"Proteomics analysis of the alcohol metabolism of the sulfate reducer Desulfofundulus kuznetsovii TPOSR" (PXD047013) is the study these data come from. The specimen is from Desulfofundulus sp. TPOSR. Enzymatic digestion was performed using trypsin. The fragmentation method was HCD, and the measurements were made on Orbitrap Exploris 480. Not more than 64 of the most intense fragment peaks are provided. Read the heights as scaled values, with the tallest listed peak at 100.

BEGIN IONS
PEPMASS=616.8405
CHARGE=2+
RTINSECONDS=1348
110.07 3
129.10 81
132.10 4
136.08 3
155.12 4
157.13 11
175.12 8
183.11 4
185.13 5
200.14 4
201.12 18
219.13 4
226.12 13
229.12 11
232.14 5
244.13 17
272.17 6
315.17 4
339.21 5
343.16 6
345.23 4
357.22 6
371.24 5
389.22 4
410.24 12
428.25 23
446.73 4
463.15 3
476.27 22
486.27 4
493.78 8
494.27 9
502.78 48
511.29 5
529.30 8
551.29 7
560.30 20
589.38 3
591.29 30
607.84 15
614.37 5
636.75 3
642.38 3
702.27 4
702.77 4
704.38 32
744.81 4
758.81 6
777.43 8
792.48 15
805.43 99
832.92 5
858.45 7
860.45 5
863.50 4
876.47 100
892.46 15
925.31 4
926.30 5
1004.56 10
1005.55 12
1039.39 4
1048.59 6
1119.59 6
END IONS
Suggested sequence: LDKATIDMLGR (99%)
Mods: none
Chemical formula: C52H93N15O17S
Matched intensity: 67%
Backbone bonds with an ion: 10 of 10
Order not shown by the fragments: none
Assigned peaks:
876.47  y(8)
805.43  y(7)
502.78  y(9)++
704.38  y(6)
591.29  y(5)
428.25  b(4)
476.27  y(4)
560.30  y(10)++
201.12  a(2)
244.13  internal DK
607.84  prec-H2O++
410.24  b(4)-H2O
229.12  b(2)
1004.56  y(9)
494.27  y(9)-NH3++
493.78  y(9)-H2O++
529.30  b(5)
175.12  y(1)
551.29  y(10)-H2O++
858.45  y(8)-H2O
1119.59  y(10)
357.22  b(3)
511.29  b(5)-H2O
232.14  y(2)
339.21  b(3)-H2O
345.23  y(3)
315.17  internal DKA
200.14  internal KA
642.38  b(6)